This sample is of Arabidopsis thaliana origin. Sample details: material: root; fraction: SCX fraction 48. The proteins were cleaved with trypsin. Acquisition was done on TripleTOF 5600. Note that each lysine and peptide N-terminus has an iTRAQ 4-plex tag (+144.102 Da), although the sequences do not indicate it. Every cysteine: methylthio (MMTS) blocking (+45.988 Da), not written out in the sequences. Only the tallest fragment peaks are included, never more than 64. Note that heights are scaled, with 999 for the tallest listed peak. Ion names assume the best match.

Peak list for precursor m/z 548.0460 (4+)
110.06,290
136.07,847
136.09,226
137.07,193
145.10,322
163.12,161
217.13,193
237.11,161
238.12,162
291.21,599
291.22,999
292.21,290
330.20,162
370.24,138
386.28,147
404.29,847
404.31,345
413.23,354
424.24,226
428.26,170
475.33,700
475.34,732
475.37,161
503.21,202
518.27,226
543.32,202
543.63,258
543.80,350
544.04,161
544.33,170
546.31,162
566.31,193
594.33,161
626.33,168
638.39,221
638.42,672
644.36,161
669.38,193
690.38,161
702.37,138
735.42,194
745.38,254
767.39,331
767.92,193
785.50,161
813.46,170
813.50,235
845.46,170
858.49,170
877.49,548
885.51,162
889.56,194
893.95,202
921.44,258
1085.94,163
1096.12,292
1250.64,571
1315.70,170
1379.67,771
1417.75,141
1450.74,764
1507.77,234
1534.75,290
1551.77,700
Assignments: 291.22 -> y1, 404.29 -> y2, 475.34 -> y3, 877.49 -> b5, 1250.64 -> b8, 1379.67 -> b9, 1450.74 -> b10, 1551.77 -> b11, 413.23 -> b3-CH4SO, 1315.70 -> b9-CH4SO, 1534.75 -> b11-NH3, 767.39 -> b11-H2O 2+, 543.80 -> precursor-NH3 4+, 503.21 -> internal-PFEE
Best candidate: GQM[+15.9949]QKPFEEATYALK
How sure: 0.99
Calculated mass: 2188.1564 Da; Explained intensity: 39%; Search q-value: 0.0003; Source protein: Peptidyl-prolyl cis-trans isomerase Pin1 (PIN1, Q9SL42); Position in protein: 84-98; Organism: Arabidopsis thaliana